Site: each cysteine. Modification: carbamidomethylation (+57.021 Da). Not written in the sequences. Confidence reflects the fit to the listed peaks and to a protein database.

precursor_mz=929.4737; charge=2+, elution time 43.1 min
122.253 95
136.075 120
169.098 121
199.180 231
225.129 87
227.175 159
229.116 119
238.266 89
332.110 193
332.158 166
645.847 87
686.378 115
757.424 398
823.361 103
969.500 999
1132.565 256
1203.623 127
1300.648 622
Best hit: LLSEDPAYPDAPTEAIR, 90%
Modifications: none | Chemical formula: C82H128N20O29 | Monoisotopic mass: 1856.9156 Da | Error: +9.3 ppm | Explained intensity: 82% | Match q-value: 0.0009 | Observed mass: 1856.933 Da
Matched peaks: 136.08 imm Y | 169.10 int PA | 199.18 a2 | 227.18 b2 | 332.11 int SED | 686.38 y6 | 757.42 y7 | 969.50 y9 | 1132.57 y10 | 1203.62 y11 | 1300.65 y12

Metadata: The peptides come from proteins digested with trypsin. The instrument was LTQ Orbitrap, and the fragmentation method was HCD.